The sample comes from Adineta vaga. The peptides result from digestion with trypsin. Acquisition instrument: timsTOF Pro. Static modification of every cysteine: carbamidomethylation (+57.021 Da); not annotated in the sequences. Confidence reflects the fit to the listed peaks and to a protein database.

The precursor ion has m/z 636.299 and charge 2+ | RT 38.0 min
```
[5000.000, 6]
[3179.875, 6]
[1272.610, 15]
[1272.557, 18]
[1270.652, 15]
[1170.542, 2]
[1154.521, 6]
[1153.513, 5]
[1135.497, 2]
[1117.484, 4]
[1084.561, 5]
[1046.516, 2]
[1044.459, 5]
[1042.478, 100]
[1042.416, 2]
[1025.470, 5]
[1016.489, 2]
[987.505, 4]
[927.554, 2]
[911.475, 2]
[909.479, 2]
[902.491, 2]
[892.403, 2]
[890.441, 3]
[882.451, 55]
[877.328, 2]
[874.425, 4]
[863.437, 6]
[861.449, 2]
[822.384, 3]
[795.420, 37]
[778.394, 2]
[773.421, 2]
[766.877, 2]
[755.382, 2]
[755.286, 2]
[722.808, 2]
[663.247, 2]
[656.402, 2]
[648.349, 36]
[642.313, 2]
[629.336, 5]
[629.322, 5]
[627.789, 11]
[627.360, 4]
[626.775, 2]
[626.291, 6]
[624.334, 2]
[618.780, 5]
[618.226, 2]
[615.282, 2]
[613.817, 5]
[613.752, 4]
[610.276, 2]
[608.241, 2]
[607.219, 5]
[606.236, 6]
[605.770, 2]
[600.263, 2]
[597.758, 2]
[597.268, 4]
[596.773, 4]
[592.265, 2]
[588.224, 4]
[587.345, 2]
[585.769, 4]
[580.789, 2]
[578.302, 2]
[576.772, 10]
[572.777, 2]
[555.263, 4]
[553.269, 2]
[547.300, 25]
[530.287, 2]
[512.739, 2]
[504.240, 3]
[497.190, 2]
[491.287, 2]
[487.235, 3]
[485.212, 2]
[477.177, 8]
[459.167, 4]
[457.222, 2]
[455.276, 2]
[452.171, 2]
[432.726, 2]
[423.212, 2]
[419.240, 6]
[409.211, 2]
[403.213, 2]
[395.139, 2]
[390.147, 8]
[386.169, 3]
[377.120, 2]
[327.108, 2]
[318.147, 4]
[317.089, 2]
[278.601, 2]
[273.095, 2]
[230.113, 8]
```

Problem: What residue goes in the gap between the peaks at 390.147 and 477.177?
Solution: The residue matching the gap of 87.030 is serine (S), residue mass 87.032.

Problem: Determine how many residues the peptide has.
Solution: The peptide has 11 residues.

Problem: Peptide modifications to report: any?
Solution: Negative.

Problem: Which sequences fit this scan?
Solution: TQCSFTGAMLR - confident

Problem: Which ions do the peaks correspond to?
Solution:
- y9, 1042.478
- y8, 882.451
- y7, 795.420
- y6, 648.349
- y5, 547.300
- p-17^2, 627.789
- y10-18^2, 576.772
- b4, 477.177
- b2, 230.113
- b3, 390.147
- y10-17+i, 1154.521
- b5-18, 606.236
- y3, 419.240
- y9-17, 1025.470
- y10-17, 1153.513
- b5-17, 607.219
- b4-18, 459.167
- y10^2, 585.769
- y9-18^2, 512.739
- y8-18^2, 432.726
- int. CSF, 395.139
- y7-17, 778.394
- y10, 1170.542

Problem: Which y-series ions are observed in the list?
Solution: y3, y5, y6, y7, y8, y9 and y10.

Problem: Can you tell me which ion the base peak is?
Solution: m/z 1042.478 is y9: the last 9 residues (CSFTGAMLR), charge 1+.